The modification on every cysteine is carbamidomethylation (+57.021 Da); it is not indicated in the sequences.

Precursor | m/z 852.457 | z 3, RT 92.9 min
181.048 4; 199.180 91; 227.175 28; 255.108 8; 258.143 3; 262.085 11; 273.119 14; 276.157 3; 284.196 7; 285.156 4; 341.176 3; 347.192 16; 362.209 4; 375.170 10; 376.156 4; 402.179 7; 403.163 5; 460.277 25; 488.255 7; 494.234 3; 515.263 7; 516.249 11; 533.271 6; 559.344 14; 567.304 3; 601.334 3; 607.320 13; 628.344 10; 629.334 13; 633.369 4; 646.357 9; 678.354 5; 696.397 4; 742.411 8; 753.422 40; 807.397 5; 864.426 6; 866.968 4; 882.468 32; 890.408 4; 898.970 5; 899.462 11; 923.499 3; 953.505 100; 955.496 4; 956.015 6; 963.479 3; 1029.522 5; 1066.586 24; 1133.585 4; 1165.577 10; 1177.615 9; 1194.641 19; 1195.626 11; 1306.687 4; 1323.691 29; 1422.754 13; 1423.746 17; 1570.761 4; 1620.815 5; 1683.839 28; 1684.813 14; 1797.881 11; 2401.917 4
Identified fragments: a2 = 199.18 | b2 = 227.18 | GNT-H2O internal = 255.11 | y2-H2O = 258.14 | NM[+15.9949] internal = 262.09 | GNT internal = 273.12 | y2 = 276.16 | b3 = 284.20 | IGN internal = 285.16 | y3 = 347.19 | TFI internal = 362.21 | LNM[+15.9949] internal = 375.17 | M[+15.9949]VE internal = 376.16 | y4 = 460.28 | ILNM[+15.9949] internal = 488.26 | y5 = 559.34 | b6-H2O = 628.34 | b6-NH3 = 629.33 | b6 = 646.36 | y6 = 696.40 | b7-NH3 = 742.41 | y7 = 753.42 | y16-CH4SO²⁺ = 866.97 | y8 = 882.47 | y16²⁺ = 898.97 | y9 = 953.51 | y17²⁺ = 955.50 | y10 = 1066.59 | y11-NH3 = 1177.62 | y11 = 1194.64 | y12 = 1323.69 | y13 = 1422.75 | y13 iso1 = 1423.75 | y15 = 1683.84
First choice: LIGNTFILNM[+15.9949]VEQIAEGHVLAEK
Confidence: near certain, 99%
PTMs: oxidation on M10
Molecular formula: C114H187N29O35S
Share of listed intensity explained: 77%
Protein: Uncharacterized protein (SMACR_00871, A0A8S9A7H8)
Location: 180-202
Protein's organism: Sordaria macrospora
Precursor neutral mass: 2554.349 Da
Order not fixed by the main ion series: N4-F6, N9-M10, E22-K23

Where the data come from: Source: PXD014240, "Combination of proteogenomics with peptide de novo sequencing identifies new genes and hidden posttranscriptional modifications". The origin of the sample is Sordaria macrospora. Conditions of this sample: strain: R19027 (wild type); genotype: wild type; genome: PRJNA391581; material: mycelium; time: 7 days; medium: BMM liquid medium; method: trypsin digestion, pH 8. The digestion used trypsin.